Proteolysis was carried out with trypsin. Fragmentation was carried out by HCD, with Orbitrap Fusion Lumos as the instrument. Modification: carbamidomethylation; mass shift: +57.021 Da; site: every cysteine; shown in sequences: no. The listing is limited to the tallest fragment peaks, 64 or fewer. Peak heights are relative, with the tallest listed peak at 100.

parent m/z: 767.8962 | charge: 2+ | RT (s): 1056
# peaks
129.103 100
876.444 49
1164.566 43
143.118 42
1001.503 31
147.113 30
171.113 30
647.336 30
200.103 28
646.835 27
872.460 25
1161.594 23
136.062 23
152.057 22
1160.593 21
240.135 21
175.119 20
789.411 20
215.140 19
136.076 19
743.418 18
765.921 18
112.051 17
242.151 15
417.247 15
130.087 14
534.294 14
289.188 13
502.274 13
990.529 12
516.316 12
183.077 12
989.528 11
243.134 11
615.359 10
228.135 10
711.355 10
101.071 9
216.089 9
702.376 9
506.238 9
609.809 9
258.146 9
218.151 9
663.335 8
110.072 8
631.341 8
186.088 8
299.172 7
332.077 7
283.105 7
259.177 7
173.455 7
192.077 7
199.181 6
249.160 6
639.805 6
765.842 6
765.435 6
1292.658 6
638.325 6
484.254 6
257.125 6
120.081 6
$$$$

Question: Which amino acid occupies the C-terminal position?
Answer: That is arginine (R).

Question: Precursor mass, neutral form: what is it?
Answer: Evaluating 2 × (m/z − 1.00728) gives 1533.778 Da.

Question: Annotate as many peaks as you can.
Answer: 101.071 Imm-Q; 136.076 Imm-Y; 175.119 y1; 215.140 a2; 243.134 b2; 502.274 y4; 534.294 b4; 615.359 y5; 638.325 y10-17^2; 646.835 y10^2; 647.336 y10^2 13C; 663.335 b5; 711.355 y11^2; 743.418 y6; 872.460 y7; 1001.503 y8; 1164.566 y9; 1292.658 y10

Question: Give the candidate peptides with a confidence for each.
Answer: IEKYEEQINNVR (confidence 99%)